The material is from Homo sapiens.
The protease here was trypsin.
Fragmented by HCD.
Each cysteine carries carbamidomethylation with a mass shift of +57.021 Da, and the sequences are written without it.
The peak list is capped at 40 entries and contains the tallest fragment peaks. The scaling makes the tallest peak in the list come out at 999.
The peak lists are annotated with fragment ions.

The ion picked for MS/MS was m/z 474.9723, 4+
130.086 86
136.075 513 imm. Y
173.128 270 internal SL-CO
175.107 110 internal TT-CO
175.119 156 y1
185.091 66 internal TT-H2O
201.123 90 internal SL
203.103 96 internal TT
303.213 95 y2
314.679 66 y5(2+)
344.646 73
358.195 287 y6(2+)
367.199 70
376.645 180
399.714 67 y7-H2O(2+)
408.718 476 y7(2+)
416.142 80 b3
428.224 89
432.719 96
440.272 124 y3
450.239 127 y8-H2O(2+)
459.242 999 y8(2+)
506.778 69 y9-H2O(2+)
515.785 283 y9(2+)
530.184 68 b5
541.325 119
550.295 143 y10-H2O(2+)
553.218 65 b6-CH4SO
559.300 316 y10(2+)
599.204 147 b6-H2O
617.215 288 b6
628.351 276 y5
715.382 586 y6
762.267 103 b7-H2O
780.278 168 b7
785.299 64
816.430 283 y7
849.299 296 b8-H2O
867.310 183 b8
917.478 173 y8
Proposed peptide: M[Oxidation]MHGGSYSLTTSSTHKR (prob. 55%); or MM[Oxidation]HGGSYSLTTSSTHKR (prob. 45%)
Positional isomers that this scan does not fully resolve.